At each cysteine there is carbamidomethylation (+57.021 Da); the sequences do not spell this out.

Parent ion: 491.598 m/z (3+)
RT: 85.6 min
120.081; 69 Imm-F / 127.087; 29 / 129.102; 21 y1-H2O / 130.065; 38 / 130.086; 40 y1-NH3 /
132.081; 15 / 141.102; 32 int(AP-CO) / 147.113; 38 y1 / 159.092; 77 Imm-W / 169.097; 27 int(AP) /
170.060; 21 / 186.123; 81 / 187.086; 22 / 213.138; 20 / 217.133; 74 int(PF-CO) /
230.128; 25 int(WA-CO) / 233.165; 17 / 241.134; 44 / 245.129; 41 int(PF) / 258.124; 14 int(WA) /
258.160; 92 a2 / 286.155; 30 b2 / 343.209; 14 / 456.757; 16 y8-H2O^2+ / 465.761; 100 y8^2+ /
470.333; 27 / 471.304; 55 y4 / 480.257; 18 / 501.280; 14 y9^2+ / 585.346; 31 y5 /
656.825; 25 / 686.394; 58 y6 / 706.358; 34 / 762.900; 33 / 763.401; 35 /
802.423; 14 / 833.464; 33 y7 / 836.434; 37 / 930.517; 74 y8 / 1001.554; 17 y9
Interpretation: WVWAPFTNPARK
Probability: 99%
Mods: none; Molecular formula: C72H101N19O15; Monoisotopic mass: 1471.7725 Da; Explained intensity: 65%; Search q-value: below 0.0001; From protein: DNA methyltransferase 1-associated protein 1 (LOC113497608, A0A7E5VXE6); Position in protein: 86-97; Taxon: Trichoplusia ni

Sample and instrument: Taxon: Trichoplusia ni. Sample conditions: strain: High Five cells; material: purified recombinant human UBR4/KCMF1/CALM1 complex with copurified insect proteins; extract: HisTrap affinity and size-exclusion purification. Proteins were cut into peptides with trypsin. The instrument in this experiment was Orbitrap Exploris 480; ions were fragmented by HCD.